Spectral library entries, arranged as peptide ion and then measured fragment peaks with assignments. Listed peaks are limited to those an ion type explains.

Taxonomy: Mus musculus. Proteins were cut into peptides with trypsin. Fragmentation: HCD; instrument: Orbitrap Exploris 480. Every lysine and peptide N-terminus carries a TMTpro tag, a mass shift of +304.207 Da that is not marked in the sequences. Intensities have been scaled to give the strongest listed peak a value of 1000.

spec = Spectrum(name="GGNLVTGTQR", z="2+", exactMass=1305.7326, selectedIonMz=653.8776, x=np.array([158.093, 175.120, 286.153, 303.180, 305.216, 362.238, 387.201, 419.260, 444.223, 461.250, 533.304, 562.298, 618.393, 644.871, 646.389, 661.367, 717.463, 745.457, 774.451, 846.505, 903.527, 945.519, 1004.575]), rel_int=np.array([223, 812, 177, 116, 191, 90, 81, 136, 197, 219, 529, 289, 282, 216, 1000, 196, 126, 568, 104, 254, 90, 144, 82]), ion=["y(1)-17", "y(1)", "y(2)-17", "y(2)", "whole tag", "b(1)", "y(3)-17", "b(2)", "y(4)-17", "y(4)", "b(3)", "y(5)", "a(4)", "p-18^2", "b(4)", "y(6)", "a(5)", "b(5)", "y(7)", "b(6)", "b(7)", "y(9)", "b(8)"])
How sure: 0.99

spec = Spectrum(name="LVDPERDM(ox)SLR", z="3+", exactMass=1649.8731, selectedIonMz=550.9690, x=np.array([158.094, 175.120, 271.178, 288.205, 305.216, 358.210, 365.206, 375.238, 383.206, 390.306, 397.206, 418.302, 458.275, 478.255, 478.756, 498.234, 510.254, 517.370, 529.635, 565.316, 573.303, 632.398, 905.420]), rel_int=np.array([47, 310, 26, 64, 68, 24, 55, 48, 43, 47, 20, 144, 144, 925, 1000, 51, 144, 73, 48, 24, 52, 541, 20]), ion=["y(1)-17", "y(1)", "y(2)-17", "y(2)", "whole tag", "y(3)-17", "y(6)-64^2", "y(3)", "int(PER)", "a(1)", "y(6)^2", "b(1)", "y(4)-64", "y(8)-64^2", "y(8)-64^2 iso1", "int(DPER)", "y(8)^2", "b(2)", "p-64^3", "b(7)^2", "y(5)-64", "b(3)", "y(7)-17"])
How sure: 0.99

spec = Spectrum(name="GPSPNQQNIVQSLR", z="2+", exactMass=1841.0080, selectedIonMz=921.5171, x=np.array([175.120, 305.216, 362.238, 503.296, 546.325, 602.365, 829.498, 913.005, 957.555, 1085.612, 1127.582, 1296.711, 1383.732, 1480.798]), rel_int=np.array([1000, 404, 964, 252, 458, 351, 229, 245, 253, 288, 299, 822, 185, 623]), ion=["y(1)", "whole tag", "b(1)", "y(4)", "b(3)", "y(5)", "y(7)", "p-17^2", "y(8)", "y(9)", "b(8)", "y(11)", "y(12)", "y(13)"])
How sure: 0.99